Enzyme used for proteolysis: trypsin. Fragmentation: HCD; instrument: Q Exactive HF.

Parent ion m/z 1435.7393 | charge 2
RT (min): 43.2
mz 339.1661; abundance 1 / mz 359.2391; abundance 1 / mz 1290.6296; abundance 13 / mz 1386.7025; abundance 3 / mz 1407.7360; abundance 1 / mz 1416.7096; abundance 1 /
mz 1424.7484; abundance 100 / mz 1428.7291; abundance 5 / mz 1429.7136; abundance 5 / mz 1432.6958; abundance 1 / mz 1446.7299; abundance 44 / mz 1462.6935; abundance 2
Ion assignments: no assignments
Best match: unknown
Observed mass: 2869.464 Da